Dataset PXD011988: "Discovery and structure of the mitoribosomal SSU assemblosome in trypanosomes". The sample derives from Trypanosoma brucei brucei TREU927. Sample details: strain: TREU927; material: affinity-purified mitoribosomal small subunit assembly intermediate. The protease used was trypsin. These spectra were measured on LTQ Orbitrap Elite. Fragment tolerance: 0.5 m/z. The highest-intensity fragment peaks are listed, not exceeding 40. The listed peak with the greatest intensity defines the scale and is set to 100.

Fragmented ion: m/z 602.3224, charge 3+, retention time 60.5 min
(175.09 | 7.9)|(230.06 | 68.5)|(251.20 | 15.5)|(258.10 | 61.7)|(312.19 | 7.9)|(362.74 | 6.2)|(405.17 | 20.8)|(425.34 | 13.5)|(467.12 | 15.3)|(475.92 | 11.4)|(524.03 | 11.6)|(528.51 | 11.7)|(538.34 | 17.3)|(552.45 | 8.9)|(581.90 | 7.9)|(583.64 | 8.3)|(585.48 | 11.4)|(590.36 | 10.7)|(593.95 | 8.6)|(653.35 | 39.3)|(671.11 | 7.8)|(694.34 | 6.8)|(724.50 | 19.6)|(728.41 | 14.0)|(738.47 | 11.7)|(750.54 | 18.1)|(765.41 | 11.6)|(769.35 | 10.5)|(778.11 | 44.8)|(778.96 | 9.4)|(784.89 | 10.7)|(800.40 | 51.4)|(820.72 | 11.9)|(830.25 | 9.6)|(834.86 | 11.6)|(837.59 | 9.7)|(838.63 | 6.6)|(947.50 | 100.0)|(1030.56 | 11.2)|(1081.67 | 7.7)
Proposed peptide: HIVDGLDMSLWLLHR, almost certain, 99%
Mods: none
Formula: C82H129N23O21S
Theoretical neutral mass: 1803.9454 Da
Error: -0.0 ppm
Intensity explained: 32%
Cleavages seen: 11 of 14
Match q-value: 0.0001
From protein: Uncharacterized protein (Tb07.27E10.570, Q57ZG1)
Protein's organism: Trypanosoma brucei
Measured neutral mass: 1803.945 Da
Stretches of unproven order: G5-D7, M8-S9
Peak annotations: 175.09 is y1; 251.20 is b2; 312.19 is y2; 362.74 is y5++; 425.34 is y3; 475.92 is b9-H2O++; 528.51 is y8++; 538.34 is y4; 671.11 is y11++; 724.50 is y5; 728.41 is y12++; 738.47 is b13-H2O++; 750.54 is b7; 778.11 is y13++; 834.86 is y14++; 837.59 is y6; 838.63 is y6 M+1; 1081.67 is b10